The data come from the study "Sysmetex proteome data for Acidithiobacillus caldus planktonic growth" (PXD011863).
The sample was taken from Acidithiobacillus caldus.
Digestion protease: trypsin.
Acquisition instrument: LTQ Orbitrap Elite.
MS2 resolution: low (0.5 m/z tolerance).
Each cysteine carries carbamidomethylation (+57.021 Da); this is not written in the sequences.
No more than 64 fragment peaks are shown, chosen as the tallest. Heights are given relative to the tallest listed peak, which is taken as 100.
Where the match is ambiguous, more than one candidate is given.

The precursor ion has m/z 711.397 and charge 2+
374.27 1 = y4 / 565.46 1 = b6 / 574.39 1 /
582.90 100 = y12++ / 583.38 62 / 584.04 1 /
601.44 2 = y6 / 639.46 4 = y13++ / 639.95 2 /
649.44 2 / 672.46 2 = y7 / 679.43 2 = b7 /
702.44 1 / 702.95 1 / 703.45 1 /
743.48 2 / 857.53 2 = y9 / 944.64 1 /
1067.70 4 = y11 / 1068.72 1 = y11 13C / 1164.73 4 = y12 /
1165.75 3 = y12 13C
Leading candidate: GSIPPINAANIAAGR
Assignment confidence: 99%
Formula: C61H104N20O19 | Theoretical neutral mass: 1420.7787 Da | Intensity explained: 63% | Backbone bonds with an ion: 8 of 14 | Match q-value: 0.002 | From protein: Sulfur oxidation c-type cytochrome SoxX (BAE27_09490, A0A1E7YLZ6) | Position in protein: 29-43 | Organism: Acidithiobacillus caldus | Measured neutral mass: 1420.779 Da | Termini: one end was not made by the enzyme